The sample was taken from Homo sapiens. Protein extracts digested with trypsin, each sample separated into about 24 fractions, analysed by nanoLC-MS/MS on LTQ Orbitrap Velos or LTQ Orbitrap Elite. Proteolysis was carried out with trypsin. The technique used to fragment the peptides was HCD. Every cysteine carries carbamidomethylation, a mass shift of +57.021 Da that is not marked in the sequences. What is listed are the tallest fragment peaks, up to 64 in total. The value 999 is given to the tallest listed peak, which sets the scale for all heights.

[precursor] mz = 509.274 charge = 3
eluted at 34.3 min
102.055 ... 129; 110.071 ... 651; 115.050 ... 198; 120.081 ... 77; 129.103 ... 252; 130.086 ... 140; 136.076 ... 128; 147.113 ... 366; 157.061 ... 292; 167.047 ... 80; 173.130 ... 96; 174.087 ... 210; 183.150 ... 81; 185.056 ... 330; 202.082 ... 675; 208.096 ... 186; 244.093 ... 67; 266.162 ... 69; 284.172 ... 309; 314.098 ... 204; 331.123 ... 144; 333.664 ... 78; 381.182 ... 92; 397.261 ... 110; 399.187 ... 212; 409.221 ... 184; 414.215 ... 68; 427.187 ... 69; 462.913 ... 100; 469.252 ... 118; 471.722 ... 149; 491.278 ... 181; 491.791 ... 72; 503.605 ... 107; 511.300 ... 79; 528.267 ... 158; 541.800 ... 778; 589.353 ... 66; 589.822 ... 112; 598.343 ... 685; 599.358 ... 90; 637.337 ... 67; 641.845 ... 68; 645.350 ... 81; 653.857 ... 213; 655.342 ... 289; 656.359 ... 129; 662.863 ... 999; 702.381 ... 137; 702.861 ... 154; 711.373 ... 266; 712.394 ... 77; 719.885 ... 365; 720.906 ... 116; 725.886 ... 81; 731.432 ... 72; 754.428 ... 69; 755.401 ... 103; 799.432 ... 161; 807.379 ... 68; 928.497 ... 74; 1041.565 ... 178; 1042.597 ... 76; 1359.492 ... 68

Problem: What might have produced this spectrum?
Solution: SNELTRAVEELHK
Reliability: 90%

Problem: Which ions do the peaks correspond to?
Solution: 102.055 = imm(E), 110.071 = imm(H), 129.103 = y1-H2O+, 130.086 = y1-NH3+, 147.113 = y1+, 174.087 = a2+, 185.056 = b2-NH3+, 202.082 = b2+, 244.093 = int. NE, 266.162 = y2-H2O+, 284.172 = y2+, 314.098 = b3-NH3+, 331.123 = b3+, 491.278 = y8++, 541.800 = y9++, 598.343 = y10++, 653.857 = y11-H2O++, 655.342 = y5+, 662.863 = y11++, 711.373 = y12-NH3++, 719.885 = y12++

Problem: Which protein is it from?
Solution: Nucleoprotein TPR (TPR, P12270), residues 300 to 312.

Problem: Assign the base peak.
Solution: The ion at m/z 662.863 is y11++, corresponding to the last 11 residues (ELTRAVEELHK), charge 2+.